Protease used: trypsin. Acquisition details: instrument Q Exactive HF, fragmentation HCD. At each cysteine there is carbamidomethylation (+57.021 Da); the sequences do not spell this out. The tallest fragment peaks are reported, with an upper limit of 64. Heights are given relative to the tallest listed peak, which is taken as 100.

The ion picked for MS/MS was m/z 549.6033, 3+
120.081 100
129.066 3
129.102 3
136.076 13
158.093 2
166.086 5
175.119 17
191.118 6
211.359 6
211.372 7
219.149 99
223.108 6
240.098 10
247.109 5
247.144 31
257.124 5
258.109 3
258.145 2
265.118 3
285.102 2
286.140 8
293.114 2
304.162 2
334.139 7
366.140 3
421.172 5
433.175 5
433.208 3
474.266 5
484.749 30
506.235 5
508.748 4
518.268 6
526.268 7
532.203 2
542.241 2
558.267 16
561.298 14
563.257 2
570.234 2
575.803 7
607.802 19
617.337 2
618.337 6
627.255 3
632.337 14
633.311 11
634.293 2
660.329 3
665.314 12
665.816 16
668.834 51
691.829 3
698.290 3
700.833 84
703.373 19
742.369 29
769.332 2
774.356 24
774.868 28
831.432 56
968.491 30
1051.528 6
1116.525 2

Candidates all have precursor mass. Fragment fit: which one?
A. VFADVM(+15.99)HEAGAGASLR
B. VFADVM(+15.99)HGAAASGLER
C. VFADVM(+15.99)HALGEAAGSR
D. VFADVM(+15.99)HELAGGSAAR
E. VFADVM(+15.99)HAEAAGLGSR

Select B (VFADVM(+15.99)HGAAASGLER).

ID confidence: confident, 99%
What each peak is:
175.119: y1
304.162: y2
474.266: y4
561.298: y5
632.337: y6
703.373: y7
831.432: y9
968.491: y10
484.749: y10++
558.267: y11++
607.802: y12++
665.314: y13++
700.833: y14++
247.144: b2
433.208: b4
158.093: y1-NH3
1051.528: y11-CH4SO
526.268: y11-CH4SO++
575.803: y12-CH4SO++
633.311: y13-CH4SO++
668.834: y14-CH4SO++
691.829: y14-H2O++
219.149: a2
129.066: internal GA
247.109: internal VM(+15.99)
258.145: internal SGL
285.102: internal M(+15.99)H
286.140: internal ADV
334.139: internal FAD
433.175: internal ADVM(+15.99)
120.081: immonium F
665.816: y13++ isotope